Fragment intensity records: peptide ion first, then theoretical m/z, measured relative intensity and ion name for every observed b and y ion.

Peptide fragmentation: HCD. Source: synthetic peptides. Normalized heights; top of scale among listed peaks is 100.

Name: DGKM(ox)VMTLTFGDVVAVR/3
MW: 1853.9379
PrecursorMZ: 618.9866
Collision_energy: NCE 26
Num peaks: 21
175.119 9 y1+
274.187 3 y2+
345.224 16 y3+
390.175 3 b7++
431.743 7 y8++
444.293 32 y4+
446.717 3 b8++
482.267 4 y9++
497.241 15 b9++
543.361 22 y5+
547.254 10 b5+
656.799 5 b12++
658.388 32 y6+
678.295 11 b6+
715.410 100 y7+
779.343 23 b7+
862.478 59 y8+
892.427 14 b8+
963.526 35 y9+
993.474 18 b9+
1076.610 9 y10+

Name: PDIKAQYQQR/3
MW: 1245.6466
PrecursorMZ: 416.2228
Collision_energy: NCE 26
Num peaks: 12
175.119 6 y1+
213.087 14 b2+
303.178 11 y2+
326.171 6 b3+
431.236 20 y3+
461.249 40 y7++
517.791 49 y8++
575.304 100 y9++
594.299 26 y4+
722.358 11 y5+
793.395 26 y6+
921.490 6 y7+

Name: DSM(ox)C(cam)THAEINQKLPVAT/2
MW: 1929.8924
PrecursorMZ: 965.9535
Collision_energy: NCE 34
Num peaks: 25
120.066 4 y1+
191.103 11 y2+
203.066 5 b2+
290.171 5 y3+
350.102 10 b3+
387.224 100 y4+
500.308 16 y5+
510.132 3 b4+
588.226 3 b10++
628.403 4 y6+
652.256 3 b11++
716.303 3 b12++
748.239 20 b6+
772.845 34 b13++
819.276 24 b7+
821.372 11 b14++
870.504 3 y8+
870.906 4 b15++
906.424 4 b16++
948.319 38 b8+
1061.403 28 b9+
1175.446 17 b10+
1303.504 20 b11+
1431.599 4 b12+
1544.683 3 b13+

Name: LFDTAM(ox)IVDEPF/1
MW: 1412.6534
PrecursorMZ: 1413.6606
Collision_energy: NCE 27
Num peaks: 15
166.086 2 y1+
261.160 2 b2+
263.139 16 y2+
376.187 5 b3+
392.182 1 y3+
477.234 8 b4+
507.209 1 y4+
606.277 3 y5+
695.307 100 b6+
808.391 67 b7+
866.396 3 y7+
907.459 35 b8+
937.434 3 y8+
1022.486 34 b9+
1151.529 27 b10+

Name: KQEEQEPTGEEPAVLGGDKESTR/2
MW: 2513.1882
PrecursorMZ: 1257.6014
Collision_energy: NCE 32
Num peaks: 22
175.119 14 y1+
257.161 10 b2+
363.199 29 y3+
386.203 14 b3+
515.246 10 b4+
620.336 81 y5+
643.305 14 b5+
772.347 67 b6+
849.406 48 y8+
871.931 10 y17++
962.490 43 y9+
1061.559 14 y10+
1129.525 14 y21++
1156.512 24 b10+
1193.554 10 y22++
1229.648 100 y12+
1285.554 33 b11+
1358.691 33 y13+
1544.755 14 y15+
1552.713 10 b14+
1665.797 10 b15+
1742.856 81 y17+

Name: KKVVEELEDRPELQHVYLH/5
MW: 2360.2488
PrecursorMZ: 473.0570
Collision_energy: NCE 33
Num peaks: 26
129.102 34 b2++
156.077 100 y1+
228.171 2 b4++
257.197 2 b2+
269.161 15 y2+
334.679 13 y5++
356.266 3 b3+
431.235 3 y10+++
432.224 13 y3+
455.334 2 b4+
469.577 8 y11+++
512.592 19 y12+++
531.293 9 y4+
550.286 17 y13+++
568.298 3 y9++
593.300 5 y14+++
646.349 1 y10++
668.352 7 y5+
669.337 3 y16+++
703.862 3 y11++
713.419 2 b6+
726.888 1 b12++
768.384 5 y12++
783.430 2 b13++
824.926 1 y13++
847.460 1 b14++